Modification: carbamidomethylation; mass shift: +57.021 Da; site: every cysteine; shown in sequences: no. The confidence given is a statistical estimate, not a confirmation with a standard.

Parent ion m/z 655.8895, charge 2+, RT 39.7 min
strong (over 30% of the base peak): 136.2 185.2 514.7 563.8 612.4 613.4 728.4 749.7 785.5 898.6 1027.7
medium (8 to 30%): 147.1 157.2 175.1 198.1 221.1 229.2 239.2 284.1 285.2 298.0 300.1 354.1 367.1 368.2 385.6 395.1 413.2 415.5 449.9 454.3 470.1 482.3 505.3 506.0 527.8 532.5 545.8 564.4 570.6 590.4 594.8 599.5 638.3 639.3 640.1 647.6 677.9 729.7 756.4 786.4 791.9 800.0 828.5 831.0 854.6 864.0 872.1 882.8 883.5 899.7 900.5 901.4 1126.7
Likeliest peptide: LAVELGPVQEKK
Estimated confidence: 99%
Formula: C59H103N15O18
Monoisotopic mass: 1309.7606 Da
Intensity explained: 45%
Cleavages seen: 8 of 11
Observed mass: 1309.764 Da
Residues whose order the peaks leave open: P7-V8, Q9-K11
Interpreted peaks: 147.1 y1+, 157.2 a2+, 185.2 b2+, 284.1 b3+, 413.2 b4+, 449.9 y8++, 514.7 y9++, 532.5 y4+, 563.8 y10++, 599.5 y11++, 613.4 y5-H2O+, 728.4 y6+, 785.5 y7+, 786.4 y7+ isotope, 898.6 y8+, 899.7 y8+ isotope, 1027.7 y9+, 1126.7 y10+

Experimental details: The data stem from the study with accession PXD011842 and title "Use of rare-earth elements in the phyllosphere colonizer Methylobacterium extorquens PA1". Origin (species): Methylorubrum extorquens PA1. Sample details: strain: PA1; material: bacterial cells. Cleaved with trypsin. Fragmentation by HCD; spectra measured on Orbitrap Fusion. Fragment tolerance: 0.5 m/z.